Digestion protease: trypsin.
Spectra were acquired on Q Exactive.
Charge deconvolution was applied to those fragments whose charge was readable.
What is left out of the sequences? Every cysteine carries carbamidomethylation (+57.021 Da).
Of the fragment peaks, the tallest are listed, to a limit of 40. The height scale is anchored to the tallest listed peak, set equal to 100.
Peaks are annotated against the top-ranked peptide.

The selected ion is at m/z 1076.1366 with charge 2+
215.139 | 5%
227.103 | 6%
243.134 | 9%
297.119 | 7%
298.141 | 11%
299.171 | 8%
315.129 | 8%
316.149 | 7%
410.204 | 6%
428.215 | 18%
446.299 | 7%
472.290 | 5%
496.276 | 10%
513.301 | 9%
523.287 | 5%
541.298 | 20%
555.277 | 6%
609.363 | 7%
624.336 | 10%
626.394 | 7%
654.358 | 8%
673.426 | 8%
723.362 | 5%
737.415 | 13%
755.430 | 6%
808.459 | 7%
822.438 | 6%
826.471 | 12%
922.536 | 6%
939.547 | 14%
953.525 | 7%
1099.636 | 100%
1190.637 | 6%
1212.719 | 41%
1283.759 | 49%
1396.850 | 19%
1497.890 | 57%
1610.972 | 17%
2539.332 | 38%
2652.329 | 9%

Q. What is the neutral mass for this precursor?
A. Mass (neutral) 2150.259 Da, computed as (m/z − 1.00728) × 2.

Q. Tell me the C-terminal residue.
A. K, lysine.

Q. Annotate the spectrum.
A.
- 446.30: y4+
- 673.43: y6+ +QV
- 1099.64: y10+
- 1212.72: y11+ +L
- 1283.76: y12+ +A
- 1396.85: y13+ +L
- 1497.89: y14+ +T
- 1610.97: y15+ +I
- 243.13: b2+ +LE
- 428.22: b4+ +GQ
- 541.30: b5+ +L
- 755.43: b7+ +IT
- 939.55: b9+ +LA
- 410.20: b4-H2O+
- 523.29: b5-H2O+
- 737.42: b7-H2O+
- 215.14: a2+
- 513.30: a5+
- 297.12: internal-EGQ-H2O
- 299.17: internal-GQL
- 315.13: internal-EGQ
- 555.28: internal-PLTDQ

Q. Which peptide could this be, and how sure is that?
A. LEGQLITLALPLTDQVSVIK
Confidence in the match: almost certain, 99%

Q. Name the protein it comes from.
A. Splicing factor 3A subunit 1 (NEMVEDRAFT_v1g233857, A7RES3), residues 691 to 710; it is shared, with other genes numbering 1.

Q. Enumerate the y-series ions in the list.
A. y4, y6, y10, y11, y12, y13, y14 and y15.